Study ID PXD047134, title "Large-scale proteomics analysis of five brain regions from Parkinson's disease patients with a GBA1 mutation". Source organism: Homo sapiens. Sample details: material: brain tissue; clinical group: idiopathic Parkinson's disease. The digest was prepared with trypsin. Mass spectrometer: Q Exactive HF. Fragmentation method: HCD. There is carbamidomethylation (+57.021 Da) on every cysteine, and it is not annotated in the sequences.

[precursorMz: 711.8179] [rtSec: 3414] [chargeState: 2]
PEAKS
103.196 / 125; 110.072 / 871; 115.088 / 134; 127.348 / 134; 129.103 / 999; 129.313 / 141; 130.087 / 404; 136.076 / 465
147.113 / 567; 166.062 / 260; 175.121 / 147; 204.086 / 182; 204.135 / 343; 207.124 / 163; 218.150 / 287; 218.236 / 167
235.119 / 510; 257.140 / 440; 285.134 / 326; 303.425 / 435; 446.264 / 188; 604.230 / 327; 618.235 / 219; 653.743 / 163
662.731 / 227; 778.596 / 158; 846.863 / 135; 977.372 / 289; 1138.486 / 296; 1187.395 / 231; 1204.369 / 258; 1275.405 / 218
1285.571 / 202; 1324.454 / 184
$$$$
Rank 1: HFDADGNGYIEGK (confidence 90%)
Modifications: none; Molecular formula: C62H87N17O22; Error: +0.1 ppm; Backbone bonds with an ion: 5 of 12; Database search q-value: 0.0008; Source protein: Calretinin (CALB2, P22676); Observed mass: 1421.621 Da; Order taken from the database: D3-Y9, I10-E11
Annotation:
y1-H2O+ 129.103
imm. H 110.072
y1+ 147.113
imm. Y 136.076
a2+ 257.140
y1-NH3+ 130.087
y2+ 204.135
b2+ 285.134
y11+ 1138.486
b9+ 977.372
y12+ 1285.571
y4+ 446.264